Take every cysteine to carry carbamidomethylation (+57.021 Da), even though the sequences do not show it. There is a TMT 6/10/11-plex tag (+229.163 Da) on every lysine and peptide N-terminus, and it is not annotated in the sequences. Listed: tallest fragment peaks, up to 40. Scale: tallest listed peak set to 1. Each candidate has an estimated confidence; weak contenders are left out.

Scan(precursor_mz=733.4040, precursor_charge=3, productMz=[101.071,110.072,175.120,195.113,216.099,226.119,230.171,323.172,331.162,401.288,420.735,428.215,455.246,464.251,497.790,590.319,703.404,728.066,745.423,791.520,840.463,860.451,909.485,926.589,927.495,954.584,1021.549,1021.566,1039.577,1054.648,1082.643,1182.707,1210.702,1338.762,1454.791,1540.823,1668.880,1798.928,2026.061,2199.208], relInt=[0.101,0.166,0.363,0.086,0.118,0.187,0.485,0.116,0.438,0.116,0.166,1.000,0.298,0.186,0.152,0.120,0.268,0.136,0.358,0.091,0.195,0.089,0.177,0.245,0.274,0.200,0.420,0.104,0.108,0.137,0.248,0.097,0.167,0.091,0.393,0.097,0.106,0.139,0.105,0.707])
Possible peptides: {"FKGYQQQDSQELLR": "almost certain"}
Molecular formula: C92[13C]8H158N24[15N]2O29
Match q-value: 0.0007
Taxon: Homo sapiens
Measured neutral mass: 2197.190 Da
Identified fragments: 101.071 is imm. Q, 175.120 is y(1), 230.171 is intact tag, 401.288 is y(3), 745.423 is y(6), 791.520 is b(3), 860.451 is y(7), 926.589 is a(4), 954.584 is b(4), 1054.648 is a(5), 1082.643 is b(5), 1182.707 is a(6), 1210.702 is b(6), 1338.762 is b(7), 1540.823 is b(9), 1668.880 is b(10)

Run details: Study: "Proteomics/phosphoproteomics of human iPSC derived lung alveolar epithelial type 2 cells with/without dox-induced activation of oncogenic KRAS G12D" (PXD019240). Sample source (organism): Homo sapiens. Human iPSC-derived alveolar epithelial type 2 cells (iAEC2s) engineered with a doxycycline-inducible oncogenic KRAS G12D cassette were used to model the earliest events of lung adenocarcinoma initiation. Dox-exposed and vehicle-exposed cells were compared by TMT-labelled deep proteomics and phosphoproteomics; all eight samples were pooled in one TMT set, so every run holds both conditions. Sample conditions: strain: iPSC line with NKX2-1 GFP and SFTPC tdTomato reporters; material: iPSC-derived alveolar epithelial type 2 cells; genotype: doxycycline-inducible KRAS G12D in AAVS1; extract: whole proteome; tmt mix: doxycycline vs vehicle. The peptides come from proteins digested with trypsin. Measured on Q Exactive HF-X. Multiply charged fragments may be listed at their singly charged m/z, since the data were charge-deconvoluted.